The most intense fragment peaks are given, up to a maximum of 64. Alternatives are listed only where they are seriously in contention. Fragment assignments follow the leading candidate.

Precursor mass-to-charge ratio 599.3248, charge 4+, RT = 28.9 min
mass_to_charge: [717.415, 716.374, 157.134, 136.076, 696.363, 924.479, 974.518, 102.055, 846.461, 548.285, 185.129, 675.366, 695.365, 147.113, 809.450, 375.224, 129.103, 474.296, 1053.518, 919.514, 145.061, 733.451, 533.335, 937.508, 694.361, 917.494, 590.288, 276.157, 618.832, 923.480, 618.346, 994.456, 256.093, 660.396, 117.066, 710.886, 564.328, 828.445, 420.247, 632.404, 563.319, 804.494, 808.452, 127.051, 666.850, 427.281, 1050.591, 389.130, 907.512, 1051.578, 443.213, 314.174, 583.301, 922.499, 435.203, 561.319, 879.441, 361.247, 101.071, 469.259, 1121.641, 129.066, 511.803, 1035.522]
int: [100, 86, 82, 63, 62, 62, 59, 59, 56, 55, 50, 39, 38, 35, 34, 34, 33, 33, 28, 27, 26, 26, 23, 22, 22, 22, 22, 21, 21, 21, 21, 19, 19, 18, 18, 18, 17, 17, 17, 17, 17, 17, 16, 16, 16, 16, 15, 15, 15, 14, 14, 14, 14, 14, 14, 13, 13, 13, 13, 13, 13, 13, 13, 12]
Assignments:
m/z 147.113: y1 +K
m/z 276.157: y2 +E
m/z 375.224: y3 +V
m/z 474.296: y4 +V
m/z 660.396: y6 +SV
m/z 717.415: y7 +G
m/z 846.461: y8 +E
m/z 917.494: y9 +A
m/z 974.518: y10 +G
m/z 694.361: y20^3
m/z 185.129: b2 +AL
m/z 314.174: b3 +E
m/z 443.213: b4 +E
m/z 809.450: b7 +PLR
m/z 937.508: b8 +Q
m/z 469.259: b8^2
m/z 1050.591: b9 +I
m/z 1121.641: b10 +A
m/z 561.319: b10^2
m/z 618.346: b11^2 +N
m/z 675.366: b12^2 +N
m/z 710.886: b13^2 +A
m/z 129.103: y1-18
m/z 828.445: y8-18
m/z 919.514: b8-18
m/z 666.850: b12-17^2
m/z 157.134: a2
m/z 117.066: GS-28 internal
m/z 127.051: GS-18 internal
m/z 129.066: AG internal
m/z 145.061: GS internal
m/z 101.071: immonium Q
m/z 102.055: immonium E
Interpretation: ALEEPLRQIANNAGAEGSVVVEK
Est. probability: 99%
Other possibilities: none close
Modified residues: none; Theoretical neutral mass: 2393.2551 Da; Error: +6.3 ppm; Intensity explained: 55%; Backbone bonds with an ion: 18 of 22; Protein match: Chaperonin GroEL (groEL, A0A1M6E6S5); Residues: 445-467
Another precursor seems to contribute: RYDLPAYDATVLTATK, 3+, precursor 599.99. Ions: y4 420.247, b3 435.203, y5 533.335, b4 548.285, y6 632.404, b6 716.374, y7 733.451, b7 879.441

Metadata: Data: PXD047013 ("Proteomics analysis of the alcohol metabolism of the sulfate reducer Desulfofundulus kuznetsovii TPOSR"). Organism of origin: Desulfofundulus sp. TPOSR. Recorded for this sample: strain: TPOSR (DSM 110707); genome: GCF_011393055.1; material: cells; treatment: lactate (20 mM) as electron donor; time: mid-exponential phase. Protein digestion was performed with trypsin. Recorded with HCD fragmentation (instrument: Orbitrap Exploris 480).